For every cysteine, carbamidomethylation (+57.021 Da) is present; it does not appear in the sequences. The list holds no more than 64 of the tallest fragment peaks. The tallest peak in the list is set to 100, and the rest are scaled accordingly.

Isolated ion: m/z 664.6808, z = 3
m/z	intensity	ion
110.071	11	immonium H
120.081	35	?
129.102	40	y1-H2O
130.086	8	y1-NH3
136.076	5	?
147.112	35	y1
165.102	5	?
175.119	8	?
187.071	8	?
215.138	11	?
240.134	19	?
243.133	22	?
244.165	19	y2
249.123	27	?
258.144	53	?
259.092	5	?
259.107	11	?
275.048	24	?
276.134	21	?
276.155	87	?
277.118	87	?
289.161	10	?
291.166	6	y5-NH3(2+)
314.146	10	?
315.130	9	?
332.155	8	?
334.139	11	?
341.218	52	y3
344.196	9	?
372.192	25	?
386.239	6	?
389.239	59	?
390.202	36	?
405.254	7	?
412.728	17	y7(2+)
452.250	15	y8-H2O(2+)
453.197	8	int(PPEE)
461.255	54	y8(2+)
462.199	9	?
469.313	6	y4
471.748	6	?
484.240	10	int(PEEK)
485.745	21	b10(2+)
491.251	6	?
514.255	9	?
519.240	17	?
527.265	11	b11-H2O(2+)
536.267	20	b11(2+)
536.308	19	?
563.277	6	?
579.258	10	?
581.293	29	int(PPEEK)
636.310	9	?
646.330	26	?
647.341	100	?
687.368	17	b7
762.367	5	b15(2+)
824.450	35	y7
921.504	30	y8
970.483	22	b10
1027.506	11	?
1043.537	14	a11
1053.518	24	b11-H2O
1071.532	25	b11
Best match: AGPHRPAPGETPPEEKPPK
Est. probability: 90%
Close rivals: nothing close
Modifications: none
Formula: C88H138N26O27
Calculated mass: 1991.0225 Da
Error: -1.0 ppm
Matched intensity: 39%
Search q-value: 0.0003
Protein's organism: Bos taurus
Peptide ends: one end was not made by the enzyme

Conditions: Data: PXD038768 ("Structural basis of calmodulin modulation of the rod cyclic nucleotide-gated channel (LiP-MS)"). Species: Bos taurus. The digest was prepared with trypsin. For these measurements the instrument was Orbitrap Exploris 480 and fragmentation was done by HCD.